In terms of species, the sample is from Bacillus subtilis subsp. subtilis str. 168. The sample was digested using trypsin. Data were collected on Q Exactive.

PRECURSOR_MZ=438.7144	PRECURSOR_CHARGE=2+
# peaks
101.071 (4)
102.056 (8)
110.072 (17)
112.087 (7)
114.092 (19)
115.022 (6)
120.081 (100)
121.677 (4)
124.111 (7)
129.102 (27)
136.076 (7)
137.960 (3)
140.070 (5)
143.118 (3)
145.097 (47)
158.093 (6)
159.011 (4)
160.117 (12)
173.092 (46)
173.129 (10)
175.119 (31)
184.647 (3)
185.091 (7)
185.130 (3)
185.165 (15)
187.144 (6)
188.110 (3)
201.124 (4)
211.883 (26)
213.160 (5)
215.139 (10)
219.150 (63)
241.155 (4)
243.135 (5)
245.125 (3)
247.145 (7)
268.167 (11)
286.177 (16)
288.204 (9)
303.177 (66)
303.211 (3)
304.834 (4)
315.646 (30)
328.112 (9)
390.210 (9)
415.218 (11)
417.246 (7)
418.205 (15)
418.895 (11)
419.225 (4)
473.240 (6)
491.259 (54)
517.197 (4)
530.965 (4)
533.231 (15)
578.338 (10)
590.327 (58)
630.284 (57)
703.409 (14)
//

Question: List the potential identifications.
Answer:
1) FVPDDQR, near certain, 98%

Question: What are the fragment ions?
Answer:
120.081: F immonium
303.177: y2
219.150: a2
630.284: y5
175.119: y1
315.646: y5^2
533.231: y4
418.205: y3
328.112: int(PDD)
112.087: R-NH3 immonium
247.145: b2
158.093: y1-NH3
101.071: Q immonium